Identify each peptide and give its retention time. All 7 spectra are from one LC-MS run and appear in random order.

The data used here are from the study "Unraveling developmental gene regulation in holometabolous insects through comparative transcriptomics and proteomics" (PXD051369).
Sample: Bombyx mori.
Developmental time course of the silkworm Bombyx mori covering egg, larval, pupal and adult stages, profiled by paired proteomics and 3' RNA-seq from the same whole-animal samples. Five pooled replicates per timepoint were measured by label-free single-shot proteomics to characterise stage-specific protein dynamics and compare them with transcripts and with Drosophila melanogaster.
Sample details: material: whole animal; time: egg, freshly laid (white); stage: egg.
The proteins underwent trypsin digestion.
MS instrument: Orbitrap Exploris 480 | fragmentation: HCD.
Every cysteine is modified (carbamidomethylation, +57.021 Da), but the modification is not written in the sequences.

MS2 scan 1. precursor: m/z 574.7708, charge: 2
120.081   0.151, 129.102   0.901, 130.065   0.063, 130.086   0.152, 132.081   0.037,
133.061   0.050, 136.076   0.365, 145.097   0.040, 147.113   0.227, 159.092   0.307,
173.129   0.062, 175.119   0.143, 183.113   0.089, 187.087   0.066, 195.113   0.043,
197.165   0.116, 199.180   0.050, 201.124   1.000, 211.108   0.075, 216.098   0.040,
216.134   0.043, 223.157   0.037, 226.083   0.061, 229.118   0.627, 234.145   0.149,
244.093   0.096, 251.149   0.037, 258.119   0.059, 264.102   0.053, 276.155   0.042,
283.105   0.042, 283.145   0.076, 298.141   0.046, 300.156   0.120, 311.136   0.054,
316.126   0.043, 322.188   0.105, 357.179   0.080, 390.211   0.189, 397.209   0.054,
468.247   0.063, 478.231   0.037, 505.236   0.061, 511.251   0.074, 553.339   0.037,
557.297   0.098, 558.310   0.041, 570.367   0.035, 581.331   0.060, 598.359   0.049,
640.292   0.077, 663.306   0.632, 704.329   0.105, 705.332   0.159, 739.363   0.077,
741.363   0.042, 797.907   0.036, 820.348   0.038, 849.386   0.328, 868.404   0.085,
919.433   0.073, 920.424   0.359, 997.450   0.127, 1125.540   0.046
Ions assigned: y1 175.119, y3 390.211, y4 505.236, y6 663.306, y7 849.386, y8 920.424, b2 229.118, b3 300.156, b2-H2O 211.108, a2 201.124, internal SQ 216.098, imm. W 159.092
Best candidate: DIAWSADSQR
Assignment confidence: 0.99
RT: 55.0 min

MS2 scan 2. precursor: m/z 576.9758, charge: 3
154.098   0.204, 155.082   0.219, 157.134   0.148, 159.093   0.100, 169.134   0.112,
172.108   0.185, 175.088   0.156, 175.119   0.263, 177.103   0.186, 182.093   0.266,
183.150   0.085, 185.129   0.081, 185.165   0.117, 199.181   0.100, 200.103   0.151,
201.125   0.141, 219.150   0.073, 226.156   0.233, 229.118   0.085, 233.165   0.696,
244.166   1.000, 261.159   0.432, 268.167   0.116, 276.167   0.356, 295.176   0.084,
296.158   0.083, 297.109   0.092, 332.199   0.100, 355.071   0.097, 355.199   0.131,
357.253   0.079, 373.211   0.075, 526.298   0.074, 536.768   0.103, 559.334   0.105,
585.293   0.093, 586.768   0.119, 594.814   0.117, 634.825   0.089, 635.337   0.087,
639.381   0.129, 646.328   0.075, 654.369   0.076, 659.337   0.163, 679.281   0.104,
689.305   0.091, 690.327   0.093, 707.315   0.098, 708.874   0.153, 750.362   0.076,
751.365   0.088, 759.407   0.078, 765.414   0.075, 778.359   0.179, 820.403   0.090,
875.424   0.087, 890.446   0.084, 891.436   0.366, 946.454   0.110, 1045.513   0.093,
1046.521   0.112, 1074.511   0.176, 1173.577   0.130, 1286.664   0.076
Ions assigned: y2 244.166, y6 639.381, y10++ 594.814, y11++ 659.337, y12++ 708.874, y13++ 765.414, b2 200.103, b11 1286.664, y2-H2O 226.156, y3-NH3 355.199, b2-H2O 182.093, b3-H2O 295.176, b3-NH3 296.158, b9-H2O++ 536.768, b10-H2O++ 585.293, b11-H2O++ 634.825, a2 172.108, internal PVA 268.167
Best candidate: QAIVEFMRDPVAQPK
Assignment confidence: 0.99
RT: 82.4 min

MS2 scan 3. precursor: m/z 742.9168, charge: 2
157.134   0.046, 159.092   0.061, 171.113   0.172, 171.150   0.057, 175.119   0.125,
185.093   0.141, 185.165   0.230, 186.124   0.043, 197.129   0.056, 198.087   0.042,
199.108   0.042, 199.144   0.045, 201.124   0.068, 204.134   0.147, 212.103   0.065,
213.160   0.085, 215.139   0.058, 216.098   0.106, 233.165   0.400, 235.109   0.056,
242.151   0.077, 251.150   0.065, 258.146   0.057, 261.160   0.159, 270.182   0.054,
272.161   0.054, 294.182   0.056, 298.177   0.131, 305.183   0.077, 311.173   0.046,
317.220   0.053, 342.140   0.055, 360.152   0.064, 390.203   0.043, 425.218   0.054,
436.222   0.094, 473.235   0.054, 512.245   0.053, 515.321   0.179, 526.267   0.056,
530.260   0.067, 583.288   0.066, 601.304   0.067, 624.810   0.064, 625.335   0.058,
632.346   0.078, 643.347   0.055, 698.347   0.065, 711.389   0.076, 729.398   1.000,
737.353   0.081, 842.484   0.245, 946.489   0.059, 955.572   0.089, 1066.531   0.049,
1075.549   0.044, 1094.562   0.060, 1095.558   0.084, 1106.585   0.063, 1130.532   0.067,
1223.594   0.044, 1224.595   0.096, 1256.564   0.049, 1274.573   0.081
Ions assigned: y2 204.134, y3 305.183, y4 436.222, y6 632.346, y7 729.398, y8 842.484, y9 955.572, b2 171.113, b3 258.146, b6 530.260, b7 643.347, y2-H2O 186.124, y7-H2O 711.389, b6-H2O 512.245, b7-H2O 625.335, internal ASG-H2O 198.087, internal ASG 216.098, internal PPV 294.182, internal SGSQ 360.152
Best candidate: VASGSQILPPVMTGK
Assignment confidence: 0.90
RT: 85.1 min

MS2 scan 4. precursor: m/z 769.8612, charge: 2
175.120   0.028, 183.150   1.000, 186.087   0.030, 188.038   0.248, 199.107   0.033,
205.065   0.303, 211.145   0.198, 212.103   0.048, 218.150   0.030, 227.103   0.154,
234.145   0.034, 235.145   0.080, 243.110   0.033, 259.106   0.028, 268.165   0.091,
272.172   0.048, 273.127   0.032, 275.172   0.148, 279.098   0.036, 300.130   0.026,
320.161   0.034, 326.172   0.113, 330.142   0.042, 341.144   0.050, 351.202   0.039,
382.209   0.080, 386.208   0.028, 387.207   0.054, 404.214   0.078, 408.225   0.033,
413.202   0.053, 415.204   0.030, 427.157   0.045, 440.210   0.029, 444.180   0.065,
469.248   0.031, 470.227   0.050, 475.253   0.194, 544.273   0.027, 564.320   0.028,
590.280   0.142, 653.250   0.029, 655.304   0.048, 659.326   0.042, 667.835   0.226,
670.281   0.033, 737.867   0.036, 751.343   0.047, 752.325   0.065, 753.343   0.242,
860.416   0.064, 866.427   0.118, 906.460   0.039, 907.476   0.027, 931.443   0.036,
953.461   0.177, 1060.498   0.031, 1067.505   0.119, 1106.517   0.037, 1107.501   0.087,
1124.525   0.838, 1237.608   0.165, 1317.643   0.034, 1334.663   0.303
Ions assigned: y2 218.150, y3 275.172, y4 404.214, y5 475.253, y6 590.280, y7 753.343, y8 866.427, y9 953.461, y10 1067.505, y11 1124.525, y12 1237.608, y13 1334.663, y13++ 667.835, b2 205.065, b4 415.204, y4-H2O 386.208, y11-H2O 1106.517, y11-NH3 1107.501, y13-NH3 1317.643, y13-NH3++ 659.326, b4-CH4SO 351.202, b5-CH4SO 408.225, b9-H2O 931.443, a4 387.207, precursor-CH4SO++ 737.867, internal PI-CO 183.150, internal PI 211.145, internal GNS 259.106, internal PIG 268.165, internal YD 279.098, internal PIGN 382.209
Best candidate: GM(+15.99)PIGNSLYDAEGAK
Assignment confidence: 0.99
RT: 60.0 min

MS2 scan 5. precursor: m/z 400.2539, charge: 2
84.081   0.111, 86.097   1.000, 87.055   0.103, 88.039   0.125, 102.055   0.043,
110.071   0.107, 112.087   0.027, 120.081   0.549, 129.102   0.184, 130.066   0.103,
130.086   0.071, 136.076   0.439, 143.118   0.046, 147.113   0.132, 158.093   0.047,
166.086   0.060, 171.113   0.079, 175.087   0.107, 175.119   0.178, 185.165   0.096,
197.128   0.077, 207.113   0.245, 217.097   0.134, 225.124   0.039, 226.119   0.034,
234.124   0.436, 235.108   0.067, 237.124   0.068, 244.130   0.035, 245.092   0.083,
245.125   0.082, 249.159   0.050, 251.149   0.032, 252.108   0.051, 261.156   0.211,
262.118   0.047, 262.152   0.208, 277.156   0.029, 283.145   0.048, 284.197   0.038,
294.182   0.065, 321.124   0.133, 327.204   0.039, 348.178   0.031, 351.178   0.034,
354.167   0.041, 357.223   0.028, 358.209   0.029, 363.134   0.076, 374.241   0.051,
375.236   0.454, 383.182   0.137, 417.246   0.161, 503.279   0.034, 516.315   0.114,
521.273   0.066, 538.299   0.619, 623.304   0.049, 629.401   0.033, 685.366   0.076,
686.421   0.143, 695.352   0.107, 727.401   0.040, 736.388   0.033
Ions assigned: y1 147.113, y2 261.156, y4 417.246, y5 516.315, y6 629.401, y7 686.421, b2 171.113, b3 284.197, y1-H2O 129.102, y1-NH3 130.086, y2-NH3 244.130, a2 143.118, internal GLVG 327.204, imm. K-NH3 84.081, imm. L/I 86.097, imm. N 87.055
Best candidate: LGLVGVNK
Assignment confidence: 0.99
RT: 57.8 min

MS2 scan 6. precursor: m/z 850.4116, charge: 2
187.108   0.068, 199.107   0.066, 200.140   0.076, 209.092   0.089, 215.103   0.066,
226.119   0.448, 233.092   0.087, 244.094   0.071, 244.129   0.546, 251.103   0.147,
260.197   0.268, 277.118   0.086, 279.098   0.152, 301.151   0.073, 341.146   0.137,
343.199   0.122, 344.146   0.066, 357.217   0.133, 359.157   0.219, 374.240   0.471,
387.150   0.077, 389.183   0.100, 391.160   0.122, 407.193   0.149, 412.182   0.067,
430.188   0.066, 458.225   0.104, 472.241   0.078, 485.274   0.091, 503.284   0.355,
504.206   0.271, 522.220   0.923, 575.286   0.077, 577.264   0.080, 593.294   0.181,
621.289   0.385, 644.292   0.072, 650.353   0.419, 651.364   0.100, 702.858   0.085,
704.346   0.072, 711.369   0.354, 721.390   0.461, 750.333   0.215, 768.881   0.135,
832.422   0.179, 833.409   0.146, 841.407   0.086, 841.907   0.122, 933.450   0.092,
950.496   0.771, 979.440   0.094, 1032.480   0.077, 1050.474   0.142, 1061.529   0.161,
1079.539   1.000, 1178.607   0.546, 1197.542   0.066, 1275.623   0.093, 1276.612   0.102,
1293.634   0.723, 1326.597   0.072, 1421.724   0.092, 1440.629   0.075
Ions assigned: y2 260.197, y3 374.240, y4 503.284, y5 650.353, y6 721.390, y8 950.496, y9 1079.539, y10 1178.607, y11 1293.634, y12 1421.724, y12++ 711.369, y13++ 768.881, b2 279.098, b3 407.193, b4 522.220, b5 621.289, b6 750.333, b8 979.440, b9 1050.474, b10 1197.542, b11 1326.597, b12 1440.629, y3-NH3 357.217, y4-H2O 485.274, y7-NH3 832.422, y9-H2O 1061.529, y11-H2O 1275.623, y11-NH3 1276.612, y12-NH3++ 702.858, b3-H2O 389.183, b4-H2O 504.206, a2 251.103, a5 593.294, precursor-H2O++ 841.407, precursor-NH3++ 841.907, internal DV-CO 187.108, internal DV 215.103, internal EN 244.094, internal DK 244.129, internal FE 277.118, internal TQA 301.151, internal KDV 343.199, internal DVE 344.146, internal DKD 359.157, internal FEN 391.160, internal DKDV 458.225, internal KDVE 472.241
Best candidate: YDKDVETQAFENLK
Assignment confidence: 0.99
RT: 66.4 min

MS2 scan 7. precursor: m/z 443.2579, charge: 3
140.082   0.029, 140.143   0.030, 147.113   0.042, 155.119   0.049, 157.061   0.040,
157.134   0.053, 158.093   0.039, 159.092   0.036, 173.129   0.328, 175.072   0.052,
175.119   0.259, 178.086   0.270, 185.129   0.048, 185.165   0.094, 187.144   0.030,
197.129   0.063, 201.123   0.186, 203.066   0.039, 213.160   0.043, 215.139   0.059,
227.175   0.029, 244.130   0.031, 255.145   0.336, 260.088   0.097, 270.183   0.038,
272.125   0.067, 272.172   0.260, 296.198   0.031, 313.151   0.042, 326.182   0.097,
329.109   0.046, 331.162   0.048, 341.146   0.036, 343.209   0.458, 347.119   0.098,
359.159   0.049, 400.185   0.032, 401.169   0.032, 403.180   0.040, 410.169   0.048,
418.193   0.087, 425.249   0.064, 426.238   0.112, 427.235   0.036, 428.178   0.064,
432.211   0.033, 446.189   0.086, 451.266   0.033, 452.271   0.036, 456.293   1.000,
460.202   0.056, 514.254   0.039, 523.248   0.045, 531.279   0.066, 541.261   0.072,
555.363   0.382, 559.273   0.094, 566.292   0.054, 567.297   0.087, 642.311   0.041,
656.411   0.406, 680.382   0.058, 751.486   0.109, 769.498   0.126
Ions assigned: y1 175.119, y2 272.172, y3 343.209, y4 456.293, y5 555.363, y6 656.411, y7 769.498, b2 201.123, b4 403.180, b5 460.202, b6 559.273, y1-NH3 158.093, y2-NH3 255.145, y3-NH3 326.182, y7-H2O 751.486, b6-H2O 541.261, a2 173.129, a5 432.211, a6 531.279, internal SS-H2O 157.061, internal IA-CO 157.134, internal SS 175.072, internal IA 185.129, internal VL-CO 185.165, internal LT-CO 187.144, internal LT-H2O 197.129, internal SD 203.066, internal VL 213.160, internal LT 215.139, internal SDG 260.088, internal GVL 270.183, internal DGV 272.125, internal SSDG 347.119, internal SDGV 359.159
Best candidate: LSSDGVLTVIAPR
Assignment confidence: 0.99
RT: 92.9 min